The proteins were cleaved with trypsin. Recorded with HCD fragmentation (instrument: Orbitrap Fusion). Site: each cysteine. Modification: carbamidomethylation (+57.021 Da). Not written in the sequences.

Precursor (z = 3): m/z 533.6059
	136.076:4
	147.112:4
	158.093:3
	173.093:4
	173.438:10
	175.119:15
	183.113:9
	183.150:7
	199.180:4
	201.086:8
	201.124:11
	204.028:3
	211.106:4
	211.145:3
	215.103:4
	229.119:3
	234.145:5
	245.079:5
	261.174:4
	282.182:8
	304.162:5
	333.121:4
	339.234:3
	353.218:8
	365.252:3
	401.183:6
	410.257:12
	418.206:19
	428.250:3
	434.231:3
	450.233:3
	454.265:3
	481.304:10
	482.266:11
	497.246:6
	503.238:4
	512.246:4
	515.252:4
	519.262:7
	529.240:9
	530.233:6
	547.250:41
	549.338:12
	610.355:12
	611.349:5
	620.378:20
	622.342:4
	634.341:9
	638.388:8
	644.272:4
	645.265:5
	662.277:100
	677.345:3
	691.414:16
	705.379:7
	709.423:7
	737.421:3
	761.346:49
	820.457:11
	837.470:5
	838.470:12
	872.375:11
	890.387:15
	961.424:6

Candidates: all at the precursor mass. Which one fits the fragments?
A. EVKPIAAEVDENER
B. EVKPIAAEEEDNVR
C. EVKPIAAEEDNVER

Option A: EVKPIAAEVDENER. For the b and y ions, the match counts are 13 for A, 9 for B and 10 for C.

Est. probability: 99%
Fragment annotation:
158.093: y1-NH3
173.093: internal AE-CO
175.119: y1
183.150: internal PI-CO
201.086: internal AE
201.124: a2
211.106: b2-H2O
211.145: internal PI
215.103: internal VD
229.119: b2
245.079: internal DE
282.182: internal PIA
304.162: y2
353.218: internal PIAA
401.183: y3-NH3
418.206: y3
454.265: b4
482.266: internal PIAAE
529.240: y4-H2O
547.250: y4
549.338: b5-H2O
620.378: b6-H2O
638.388: b6
644.272: y5-H2O
662.277: y5
677.345: y12-NH3^2
691.414: b7-H2O
709.423: b7
761.346: y6
820.457: b8-H2O
838.470: b8
872.375: y7-H2O
890.387: y7
961.424: y8